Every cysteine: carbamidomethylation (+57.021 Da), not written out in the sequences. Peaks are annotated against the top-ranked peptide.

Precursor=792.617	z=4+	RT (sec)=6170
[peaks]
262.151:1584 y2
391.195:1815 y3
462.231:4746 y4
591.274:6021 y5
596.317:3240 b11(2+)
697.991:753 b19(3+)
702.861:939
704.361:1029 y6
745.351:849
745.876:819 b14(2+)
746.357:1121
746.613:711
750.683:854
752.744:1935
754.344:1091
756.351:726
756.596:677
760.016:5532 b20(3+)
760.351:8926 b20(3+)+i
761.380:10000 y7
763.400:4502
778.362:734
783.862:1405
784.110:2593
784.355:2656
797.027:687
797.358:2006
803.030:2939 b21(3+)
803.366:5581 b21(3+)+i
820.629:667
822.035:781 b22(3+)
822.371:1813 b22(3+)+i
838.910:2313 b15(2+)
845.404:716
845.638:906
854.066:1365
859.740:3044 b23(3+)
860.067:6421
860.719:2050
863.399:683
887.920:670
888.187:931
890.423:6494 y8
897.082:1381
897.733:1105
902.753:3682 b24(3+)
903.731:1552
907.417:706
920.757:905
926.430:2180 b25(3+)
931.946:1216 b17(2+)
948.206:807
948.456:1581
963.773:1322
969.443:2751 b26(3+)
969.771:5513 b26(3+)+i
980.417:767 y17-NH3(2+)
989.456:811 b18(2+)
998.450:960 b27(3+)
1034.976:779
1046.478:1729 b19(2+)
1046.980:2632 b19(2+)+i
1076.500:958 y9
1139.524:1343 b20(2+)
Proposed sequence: SVRPSAQPRPDPDSWGEDNWEGLEAESR
Confidence: 99%
Mods: none; Monoisotopic mass: 3166.4340 Da; Backbone bonds with an ion: 14 of 27; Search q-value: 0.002; Protein's organism: Mus musculus; Termini: one end was not made by the enzyme

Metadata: The biological source of the sample is Mus musculus. Digestion enzyme: trypsin. Fragmentation by CID; spectra measured on LTQ Orbitrap Elite.